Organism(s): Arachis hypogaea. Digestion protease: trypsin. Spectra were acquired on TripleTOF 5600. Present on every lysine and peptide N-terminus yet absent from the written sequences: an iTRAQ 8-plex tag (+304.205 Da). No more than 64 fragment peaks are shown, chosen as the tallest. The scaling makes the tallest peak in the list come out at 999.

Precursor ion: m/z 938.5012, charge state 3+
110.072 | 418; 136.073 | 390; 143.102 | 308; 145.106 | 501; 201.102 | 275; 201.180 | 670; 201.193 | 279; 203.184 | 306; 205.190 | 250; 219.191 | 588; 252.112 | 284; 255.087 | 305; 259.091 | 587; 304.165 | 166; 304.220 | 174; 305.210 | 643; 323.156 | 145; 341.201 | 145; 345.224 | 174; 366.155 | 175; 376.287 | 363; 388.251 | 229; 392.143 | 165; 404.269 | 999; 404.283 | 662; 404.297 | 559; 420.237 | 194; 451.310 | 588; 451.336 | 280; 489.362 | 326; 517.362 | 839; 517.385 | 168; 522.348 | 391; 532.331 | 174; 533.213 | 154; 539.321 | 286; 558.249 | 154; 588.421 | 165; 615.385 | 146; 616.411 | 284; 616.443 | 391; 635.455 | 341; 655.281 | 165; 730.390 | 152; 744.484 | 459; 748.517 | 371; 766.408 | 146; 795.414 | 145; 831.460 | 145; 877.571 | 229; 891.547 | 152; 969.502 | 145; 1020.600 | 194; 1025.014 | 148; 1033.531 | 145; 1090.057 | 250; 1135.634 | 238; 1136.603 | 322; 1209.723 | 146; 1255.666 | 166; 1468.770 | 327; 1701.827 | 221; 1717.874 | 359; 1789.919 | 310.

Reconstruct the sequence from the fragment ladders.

The precursor sits at m/z 938.5012 with charge 3+, so the neutral mass is 2812.482 Da.

Here is the y series, read from the C-terminus and starting from water plus a proton (19.018):
y1 451.310: +432.292 = K(+304.21)
y2 522.348: +71.038 = A
y4 748.517: +226.169 = a mass that would fit L/I + L/I
y5 877.571: +129.054 = E
y ion 1209.723: +332.152 = a stretch that the mass alone does not identify
Between the last y ion and the whole peptide (MH+): 1603.77 = a stretch that the mass alone does not identify

b series, read from the N-terminus, starting from a proton (1.007):
b1 404.283: +403.276 = V with the terminal +304.21
b2 517.362: +113.079 = L/I
b3 616.443: +99.081 = V
b4 744.484: +128.041 = Q
b5 891.547: +147.063 = F
b6 1020.600: +129.053 = E
b7 1135.634: +115.034 = D
b ion 1789.919: +654.285 = a stretch that the mass alone does not identify

From b 1135.634, y 1209.723 and the neutral mass: 469.14 = a stretch that the mass alone does not identify
From b 1789.919, y 1209.723 and the neutral mass: 185.15 = a stretch that the mass alone does not identify
From b 1789.919, y 877.571 and the neutral mass: 147.01 = F

Result: VLVQFED<469.14><185.15>FE<226.169>AK, incomplete where a mass is shown. L stands for leucine or isoleucine, which have the same mass.

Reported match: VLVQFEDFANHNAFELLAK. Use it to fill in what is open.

Gap 469.14 -> FANH (469.207)
Gap 185.15 -> NA (185.080)
Gap 226.169 -> LL (226.168)
Whole peptide: calculated 2812.537 Da, measured 2812.482.

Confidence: 99%
Fragment assignments: 110.072 [immonium H] | 305.210 [intact tag] | 376.287 [a1] | 392.143 [int FED] | 404.283 [b1] | 451.310 [y1] | 489.362 [a2] | 517.362 [b2] | 522.348 [y2] | 616.443 [b3] | 744.484 [b4] | 748.517 [y4] | 831.460 [y12-NH3^2+] | 877.571 [y5] | 891.547 [b5] | 1020.600 [b6] | 1025.014 [b15-NH3^2+] | 1033.531 [b15^2+] | 1090.057 [b16^2+] | 1135.634 [b7] | 1209.723 [y8] | 1701.827 [b12-NH3] | 1789.919 [b13]